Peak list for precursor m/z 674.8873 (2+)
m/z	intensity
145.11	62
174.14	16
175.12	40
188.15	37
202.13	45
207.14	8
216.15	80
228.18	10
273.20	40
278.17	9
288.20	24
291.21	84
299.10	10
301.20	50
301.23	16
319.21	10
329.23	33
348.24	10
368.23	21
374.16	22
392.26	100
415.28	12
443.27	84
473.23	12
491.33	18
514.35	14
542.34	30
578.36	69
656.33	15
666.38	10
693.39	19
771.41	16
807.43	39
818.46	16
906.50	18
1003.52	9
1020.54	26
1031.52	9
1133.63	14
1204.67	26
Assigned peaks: y1 +K(+144.10) at 291.21 | y2 +T at 392.26 | y3 +V at 491.33 | y4 +S at 578.36 | y5 +D at 693.39 | y6 +N at 807.43 | y7 +V at 906.50 | y8 +N at 1020.54 | y9 +I at 1133.63 | b1 +(+144.10)-A at 216.15 | b2 +I at 329.23 | b3 +N at 443.27 | b4 +V at 542.34 | b6 +ND at 771.41 | y1-H2O at 273.20 | y8-NH3 at 1003.52 | a1 at 188.15 | a2 at 301.23 | a3 at 415.28 | a4 at 514.35 | prec-NH3++ at 666.38 | tag ion at 145.11
Proposed peptide: (+144.10)-AINVNDSVTK(+144.10), high
Mods: an iTRAQ 4-plex tag on the N-terminus and an iTRAQ 4-plex tag on K10; Chemical formula: C52[13C]6H101N15[15N]2O19; Calculated mass: 1347.7602 Da; Intensity explained: 70%; Cleavages seen: 9 of 9; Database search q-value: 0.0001; Termini: one end was not made by the enzyme; Stretches of unproven order: none

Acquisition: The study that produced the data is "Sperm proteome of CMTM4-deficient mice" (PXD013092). The analysed material came from Mus musculus. The sample: material: sperm; itraq mix: Cmtm4 knockout and wild type. Proteins were subjected to digestion with trypsin. Instrument = Q Exactive.